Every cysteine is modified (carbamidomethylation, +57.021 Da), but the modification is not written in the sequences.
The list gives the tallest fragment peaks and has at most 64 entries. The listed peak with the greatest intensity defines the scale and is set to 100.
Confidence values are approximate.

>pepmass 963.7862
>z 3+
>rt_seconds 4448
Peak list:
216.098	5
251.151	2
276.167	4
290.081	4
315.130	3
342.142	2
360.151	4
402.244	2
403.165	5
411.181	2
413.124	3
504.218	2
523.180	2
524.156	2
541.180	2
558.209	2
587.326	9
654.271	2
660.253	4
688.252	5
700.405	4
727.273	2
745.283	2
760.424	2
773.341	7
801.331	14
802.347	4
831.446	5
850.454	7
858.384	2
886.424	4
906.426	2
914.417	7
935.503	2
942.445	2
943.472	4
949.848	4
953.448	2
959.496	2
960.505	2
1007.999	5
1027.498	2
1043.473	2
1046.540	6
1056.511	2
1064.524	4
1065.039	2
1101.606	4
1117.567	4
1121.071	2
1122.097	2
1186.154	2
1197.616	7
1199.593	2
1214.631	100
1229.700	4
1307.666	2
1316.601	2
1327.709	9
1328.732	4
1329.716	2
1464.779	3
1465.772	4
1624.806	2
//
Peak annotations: 216.098 is NT internal, 251.151 is HI internal, 290.081 is CE internal, 342.142 is b4-H2O, 360.151 is b4, 402.244 is y3, 403.165 is CEL internal, 411.181 is CHI internal, 413.124 is DCH internal, 541.180 is QDCH internal, 587.326 is y5, 700.405 is y6, 745.283 is b7-NH3, 831.446 is y7, 959.496 is y8, 960.505 is y8 M+1, 1007.999 is y17^2, 1046.540 is y9, 1064.524 is y18^2, 1117.567 is y10, 1121.071 is y19^2, 1197.616 is y11-NH3, 1214.631 is y11, 1327.709 is y12, 1464.779 is y13, 1465.772 is y13 M+1, 1624.806 is y14
First choice: GSNTCELIFQDCHIPASQMLGQINR [99%]
Modifications: only the fixed ones
Molecular formula: C120H193N37O40S3
Mass error: +0.0 ppm
Share of listed intensity explained: 62%
Cleavages seen: 15 of 24
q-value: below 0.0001
Neutral mass: 2888.337 Da

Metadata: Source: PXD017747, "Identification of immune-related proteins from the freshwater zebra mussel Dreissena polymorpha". Sample from Dreissena polymorpha. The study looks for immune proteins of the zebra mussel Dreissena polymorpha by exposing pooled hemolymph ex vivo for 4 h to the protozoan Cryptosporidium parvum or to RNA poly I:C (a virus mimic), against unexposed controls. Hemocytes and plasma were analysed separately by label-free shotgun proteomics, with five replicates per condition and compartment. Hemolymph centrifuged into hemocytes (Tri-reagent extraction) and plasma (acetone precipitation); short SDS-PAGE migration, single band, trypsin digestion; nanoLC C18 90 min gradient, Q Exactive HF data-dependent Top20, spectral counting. Digestion was done with trypsin. Recorded on Q Exactive HF.